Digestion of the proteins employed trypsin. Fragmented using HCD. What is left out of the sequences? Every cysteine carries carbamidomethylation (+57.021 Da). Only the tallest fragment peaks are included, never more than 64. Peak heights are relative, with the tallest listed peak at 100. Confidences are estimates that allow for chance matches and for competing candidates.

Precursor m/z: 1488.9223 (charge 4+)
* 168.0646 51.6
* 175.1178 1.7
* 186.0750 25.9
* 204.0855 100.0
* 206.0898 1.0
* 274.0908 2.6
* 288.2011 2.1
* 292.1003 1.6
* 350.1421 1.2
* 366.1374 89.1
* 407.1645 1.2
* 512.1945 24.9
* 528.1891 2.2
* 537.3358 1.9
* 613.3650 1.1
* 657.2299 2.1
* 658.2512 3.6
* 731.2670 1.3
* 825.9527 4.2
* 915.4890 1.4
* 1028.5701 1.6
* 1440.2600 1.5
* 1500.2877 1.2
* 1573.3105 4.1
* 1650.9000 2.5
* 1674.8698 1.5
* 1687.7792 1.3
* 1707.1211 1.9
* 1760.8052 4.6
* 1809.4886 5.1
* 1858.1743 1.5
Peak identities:
175.12: y1 +R
288.20: y2 +L
613.37: y5 +PVE
915.49: y8 +TNS
1028.57: y9 +L
1650.90: y15
825.95: y15 2+
168.06: oxonium HexNAc-2H2O
186.08: oxonium HexNAc-H2O
204.09: oxonium HexNAc
366.14: oxonium HexHexNAc
512.19: oxonium HexHexNAcFuc
528.19: oxonium Hex2HexNAc
1500.29: Y1 2+
1573.31: Y1+Fuc 2+
Peptide call: RSNYTPITNVPPEVTVLTNSPVELR carrying about 3156 Da of N-glycan of unsettled composition - 90%
Neutral mass: 5951.660 Da